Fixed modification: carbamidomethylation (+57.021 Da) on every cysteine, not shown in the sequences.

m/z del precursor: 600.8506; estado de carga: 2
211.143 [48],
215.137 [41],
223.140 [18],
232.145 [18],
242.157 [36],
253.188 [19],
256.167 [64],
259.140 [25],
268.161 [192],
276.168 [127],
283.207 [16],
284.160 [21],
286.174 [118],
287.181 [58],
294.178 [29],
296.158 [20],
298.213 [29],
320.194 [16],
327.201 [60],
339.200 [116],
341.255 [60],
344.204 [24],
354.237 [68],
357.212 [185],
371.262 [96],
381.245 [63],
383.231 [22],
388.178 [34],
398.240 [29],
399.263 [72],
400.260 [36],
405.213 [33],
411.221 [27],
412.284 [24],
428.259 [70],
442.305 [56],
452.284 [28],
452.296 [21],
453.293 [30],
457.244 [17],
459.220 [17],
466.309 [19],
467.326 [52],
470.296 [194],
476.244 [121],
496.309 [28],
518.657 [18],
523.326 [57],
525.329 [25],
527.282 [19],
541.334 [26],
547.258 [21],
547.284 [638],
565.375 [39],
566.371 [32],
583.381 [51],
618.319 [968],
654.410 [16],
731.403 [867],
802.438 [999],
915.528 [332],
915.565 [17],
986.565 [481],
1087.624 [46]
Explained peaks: 276.168 -> y2 +TR, 405.213 -> y3 +E, 476.244 -> y4 +A, 547.284 -> y5 +A, 618.319 -> y6 +A, 731.403 -> y7 +L, 802.438 -> y8 +A, 915.528 -> y9 +L, 986.565 -> y10 +A, 1087.624 -> y11 +T, 215.137 -> b2 +LT, 286.174 -> b3 +A, 399.263 -> b4 +L, 470.296 -> b5 +A, 583.381 -> b6 +L, 654.410 -> b7 +A, 259.140 -> y2-NH3, 388.178 -> y3-NH3, 459.220 -> y4-NH3, 268.161 -> b3-H2O, 381.245 -> b4-H2O, 452.284 -> b5-H2O, 565.375 -> b6-H2O, 371.262 -> a4, 256.167 -> internal-ALA, 298.213 -> internal-LAL, 327.201 -> internal-ALAA, 357.212 -> internal-TALA
Call: LTALALAAAETR
Confidence: secure, 99%
Modified residues: none | Formula: C52H93N15O17 | Calculated monoisotopic mass: 1199.6874 Da | Error: -0.6 ppm | From protein: Glutamate--tRNA ligase (gltX, Q9A721) | Species: Caulobacter vibrioides | Precursor neutral mass: 1199.687 Da | Order not shown by the fragments: T11-R12

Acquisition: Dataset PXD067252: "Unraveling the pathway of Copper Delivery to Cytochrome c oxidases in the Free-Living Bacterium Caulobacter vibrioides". The sample was sourced from Caulobacter vibrioides NA1000. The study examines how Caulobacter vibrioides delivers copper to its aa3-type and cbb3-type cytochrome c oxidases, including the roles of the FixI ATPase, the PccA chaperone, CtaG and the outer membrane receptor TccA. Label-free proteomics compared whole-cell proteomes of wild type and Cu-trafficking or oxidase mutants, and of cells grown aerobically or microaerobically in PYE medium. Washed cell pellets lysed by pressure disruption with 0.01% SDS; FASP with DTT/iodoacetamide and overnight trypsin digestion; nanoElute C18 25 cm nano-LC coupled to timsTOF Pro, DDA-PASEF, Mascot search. Recorded for this sample: strain: NA1000; material: whole cells. Protease used: trypsin. The mass spectrometer was timsTOF Pro.